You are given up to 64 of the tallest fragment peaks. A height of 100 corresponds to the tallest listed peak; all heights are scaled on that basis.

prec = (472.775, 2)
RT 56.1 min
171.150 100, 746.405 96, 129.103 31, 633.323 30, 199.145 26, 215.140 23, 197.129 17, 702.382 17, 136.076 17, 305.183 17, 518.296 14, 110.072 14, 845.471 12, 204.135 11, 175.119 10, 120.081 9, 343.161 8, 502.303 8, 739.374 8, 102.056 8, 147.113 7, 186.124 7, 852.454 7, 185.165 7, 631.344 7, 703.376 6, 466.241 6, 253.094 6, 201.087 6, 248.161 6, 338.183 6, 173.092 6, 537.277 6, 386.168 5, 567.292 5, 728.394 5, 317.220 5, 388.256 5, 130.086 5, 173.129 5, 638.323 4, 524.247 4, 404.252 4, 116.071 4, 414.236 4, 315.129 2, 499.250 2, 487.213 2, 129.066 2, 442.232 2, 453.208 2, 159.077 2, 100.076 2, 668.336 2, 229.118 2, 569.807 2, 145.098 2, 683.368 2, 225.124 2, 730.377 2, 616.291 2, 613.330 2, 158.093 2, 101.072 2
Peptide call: VVIDNVGTK - very high
Monoisotopic mass: 943.5338 Da
Bond coverage: 8 of 8
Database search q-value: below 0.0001
From protein: Titin (TTN, Q8WZ42)
Species: Homo sapiens
Order not shown by the fragments: none
Peak identities: y1 = 147.113 | y2 = 248.161 | y3 = 305.183 | y4 = 404.252 | y5 = 518.296 | y6 = 633.323 | y7 = 746.405 | y8 = 845.471 | b2 = 199.145 | y1-H2O = 129.103 | y1-NH3 = 130.086 | y6-NH3 = 616.291 | y7-H2O = 728.394 | y8-H2O++ = 414.236 | a2 = 171.150 | internal GT = 159.077 | internal ID = 229.118 | internal IDN = 343.161 | internal DNVG = 386.168 | internal VIDN = 442.232
Apparently also in the isolation window: EIAENALGK, 2+, precursor 472.76. Ions: y2 = 204.135 | y3 = 317.220 | y4 = 388.256 | y5 = 502.303 | y6 = 631.344 | y7 = 702.382

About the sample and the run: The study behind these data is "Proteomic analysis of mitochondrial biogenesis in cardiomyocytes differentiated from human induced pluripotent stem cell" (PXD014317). The study covers Homo sapiens and Mus musculus. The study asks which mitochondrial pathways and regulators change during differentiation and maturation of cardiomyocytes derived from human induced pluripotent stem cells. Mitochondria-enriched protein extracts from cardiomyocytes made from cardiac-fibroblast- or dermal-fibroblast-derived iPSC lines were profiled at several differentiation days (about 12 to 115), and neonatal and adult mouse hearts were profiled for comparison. Recorded for this sample: material: iPSC-derived cardiomyocytes; time: day 39 of differentiation; extract: mitochondria-enriched protein extract. The digesting enzyme was trypsin. Spectra were acquired on Q Exactive.